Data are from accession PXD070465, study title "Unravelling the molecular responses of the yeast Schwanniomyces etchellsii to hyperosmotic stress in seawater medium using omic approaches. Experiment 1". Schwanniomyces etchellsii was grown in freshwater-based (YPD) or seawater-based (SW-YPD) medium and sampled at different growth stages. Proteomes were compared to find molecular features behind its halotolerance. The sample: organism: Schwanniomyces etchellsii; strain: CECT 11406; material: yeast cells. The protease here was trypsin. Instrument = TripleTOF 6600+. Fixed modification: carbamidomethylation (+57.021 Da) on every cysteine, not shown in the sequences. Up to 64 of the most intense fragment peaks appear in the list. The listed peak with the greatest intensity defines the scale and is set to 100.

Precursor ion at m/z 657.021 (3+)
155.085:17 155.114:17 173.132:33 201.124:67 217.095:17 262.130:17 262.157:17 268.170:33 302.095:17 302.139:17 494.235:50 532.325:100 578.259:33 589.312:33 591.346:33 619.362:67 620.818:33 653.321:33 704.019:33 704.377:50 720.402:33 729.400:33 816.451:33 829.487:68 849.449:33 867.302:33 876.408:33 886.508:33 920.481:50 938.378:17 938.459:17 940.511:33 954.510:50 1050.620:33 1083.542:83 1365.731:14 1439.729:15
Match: EHNILIEAYGPLSPLFR [99%]
PTMs: none
Formula: C92H141N23O25
Peak labels: y4 = 532.325, y5 = 619.362, y7 = 829.487, y8 = 886.508, b4 = 494.235, b6 = 720.402, b7 = 849.449, b8 = 920.481, b9 = 1083.542, y13-18^2+ = 729.400, b5-18 = 589.312, int LS = 201.124